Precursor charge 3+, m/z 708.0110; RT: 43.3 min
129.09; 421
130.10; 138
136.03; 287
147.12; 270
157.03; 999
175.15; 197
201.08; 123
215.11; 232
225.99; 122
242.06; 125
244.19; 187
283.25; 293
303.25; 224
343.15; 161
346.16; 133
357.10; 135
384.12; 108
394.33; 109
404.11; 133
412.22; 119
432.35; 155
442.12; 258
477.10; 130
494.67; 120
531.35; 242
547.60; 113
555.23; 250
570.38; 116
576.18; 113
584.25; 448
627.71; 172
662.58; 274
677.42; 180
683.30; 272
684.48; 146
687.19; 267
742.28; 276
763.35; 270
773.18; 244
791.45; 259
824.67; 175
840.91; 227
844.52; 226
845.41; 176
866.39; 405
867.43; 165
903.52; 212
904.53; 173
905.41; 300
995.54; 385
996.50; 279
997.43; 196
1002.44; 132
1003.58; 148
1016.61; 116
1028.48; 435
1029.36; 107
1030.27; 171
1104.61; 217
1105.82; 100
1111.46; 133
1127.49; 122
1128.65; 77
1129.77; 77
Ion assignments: 175.15 -> y1 +R, 303.25 -> y2 +K, 432.35 -> y3 +E, 531.35 -> y4 +V, 763.35 -> y6 +TM, 866.39 -> y7 +C, 995.54 -> y8 +E, 547.60 -> y9(2+) +V, 404.11 -> y10(3+) +D, 840.91 -> y14(2+), 244.19 -> b2 +KD, 343.15 -> b3 +V, 442.12 -> b4 +V, 683.30 -> b6 +IQ, 1028.48 -> b9 +DDD, 1127.49 -> b10 +V, 157.03 -> y1-H2O, 662.58 -> y5 or y11(2+), 684.48 -> b6 13C, 867.43 -> y7 13C, 996.50 -> y8 13C, 1029.36 -> b9 13C, 1128.65 -> b10 13C
Proposed sequence: KDVVIQDDDVECTMVEKR
Reliability: very strong, 99%
Modifications: none
Molecular formula: C87H148N24O33S2
Explained intensity: 43%
Bond coverage: 13 of 17
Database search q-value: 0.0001
Stretches of unproven order: K1-D2, I5-Q6, T13-M14

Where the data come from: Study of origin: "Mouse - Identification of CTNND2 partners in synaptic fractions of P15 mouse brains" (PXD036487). Sample from Mus musculus. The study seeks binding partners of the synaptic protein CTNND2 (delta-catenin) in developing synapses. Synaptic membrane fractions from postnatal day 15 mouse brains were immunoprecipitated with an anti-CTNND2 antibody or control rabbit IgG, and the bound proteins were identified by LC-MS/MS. Recorded for this sample: strain: Swiss; material: brain synaptic membrane fraction; time: postnatal day 15. The proteins underwent trypsin digestion. The instrument in this experiment was Orbitrap Fusion; ions were fragmented by HCD. Fragment tolerance: 0.5 m/z.